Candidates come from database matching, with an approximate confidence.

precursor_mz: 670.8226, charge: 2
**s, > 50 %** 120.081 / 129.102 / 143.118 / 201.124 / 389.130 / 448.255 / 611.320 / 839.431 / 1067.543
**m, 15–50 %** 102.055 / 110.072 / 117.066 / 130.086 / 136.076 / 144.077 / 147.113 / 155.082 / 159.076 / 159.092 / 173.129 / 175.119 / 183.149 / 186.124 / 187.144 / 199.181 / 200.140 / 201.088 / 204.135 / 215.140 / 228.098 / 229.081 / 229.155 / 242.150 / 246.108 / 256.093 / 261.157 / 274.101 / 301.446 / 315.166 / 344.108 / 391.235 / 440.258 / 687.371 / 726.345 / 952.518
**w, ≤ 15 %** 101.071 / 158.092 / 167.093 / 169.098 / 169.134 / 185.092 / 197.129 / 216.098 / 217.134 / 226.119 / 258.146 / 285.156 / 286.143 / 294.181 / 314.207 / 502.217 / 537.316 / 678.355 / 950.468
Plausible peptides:
1. (cam)-SEDLLDYGPFK | 55%
2. SE(cam)DLLDYGPFK | 15%
These differ only in where the modification sits.
Peak identities (first sequence):
mz,ion
102.055,Imm-E
117.066,a1
120.081,Imm-F
129.102,y1-H2O
130.086,y1-NH3
136.076,Imm-Y
147.113,y1
155.082,GP internal
246.108,a2
256.093,b2-H2O
274.101,b2
294.181,y2
389.130,b3
391.235,y3
448.255,y4
502.217,b4
611.320,y5
726.345,y6
839.431,y7
952.518,y8
1067.543,y9

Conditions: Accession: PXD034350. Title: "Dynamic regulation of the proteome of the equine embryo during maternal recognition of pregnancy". organism=Equus caballus. Embryo samples concentrated on 10K Amicon filters, short SDS-PAGE, in-gel reduction, alkylation, LysC and trypsin digestion; nano-LC on a 50 cm C18 EasySpray column coupled to a Q Exactive HF-X, data-dependent acquisition, MaxQuant analysis. The sample: material: embryo (conceptus). Digestion of the proteins employed trypsin. Fragmentation was carried out by HCD.